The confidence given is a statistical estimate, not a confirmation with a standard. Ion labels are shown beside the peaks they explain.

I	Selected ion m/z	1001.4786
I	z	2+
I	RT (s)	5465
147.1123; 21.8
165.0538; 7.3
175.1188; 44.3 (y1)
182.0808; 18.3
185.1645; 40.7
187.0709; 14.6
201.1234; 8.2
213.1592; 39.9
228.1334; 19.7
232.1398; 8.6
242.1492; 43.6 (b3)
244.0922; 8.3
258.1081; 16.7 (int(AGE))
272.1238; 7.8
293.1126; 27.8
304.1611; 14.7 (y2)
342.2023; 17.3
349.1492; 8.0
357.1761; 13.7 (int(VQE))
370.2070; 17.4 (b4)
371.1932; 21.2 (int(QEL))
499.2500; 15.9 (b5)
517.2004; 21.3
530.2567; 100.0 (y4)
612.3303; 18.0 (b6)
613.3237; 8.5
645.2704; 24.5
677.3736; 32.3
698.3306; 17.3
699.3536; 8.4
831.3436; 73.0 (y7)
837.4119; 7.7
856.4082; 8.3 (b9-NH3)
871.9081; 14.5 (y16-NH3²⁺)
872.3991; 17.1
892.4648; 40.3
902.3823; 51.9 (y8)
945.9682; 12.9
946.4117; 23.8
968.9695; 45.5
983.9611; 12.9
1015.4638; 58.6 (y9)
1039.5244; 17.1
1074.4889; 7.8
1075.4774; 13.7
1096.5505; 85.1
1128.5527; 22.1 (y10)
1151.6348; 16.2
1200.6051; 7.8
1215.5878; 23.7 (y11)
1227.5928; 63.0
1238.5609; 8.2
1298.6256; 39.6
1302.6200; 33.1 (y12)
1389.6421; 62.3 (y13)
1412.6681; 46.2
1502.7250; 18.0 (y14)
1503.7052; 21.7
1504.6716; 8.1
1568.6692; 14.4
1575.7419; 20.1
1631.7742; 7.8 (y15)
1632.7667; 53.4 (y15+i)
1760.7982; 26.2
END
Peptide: AAVQELSSSILAGEDPEER isolated at M+1 [75%] or AAVQ(+0.98)ELSSSILAGEDPEER [15%]
The extra dalton could be deamidation or an isotope peak.
Species: Homo sapiens
Observed mass: 2000.943 Da (M+1 peak)

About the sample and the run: The sample derives from Homo sapiens. Recorded for this sample: material: colon mucosal biopsy (sigmoid colon); clinical group: healthy; treatment: snap frozen; time: 0 min before stabilization; method: label-free nanoLC-MS/MS, Q Exactive Plus, positive HCD. The enzyme used for digestion was trypsin. How were the ions fragmented? By HCD.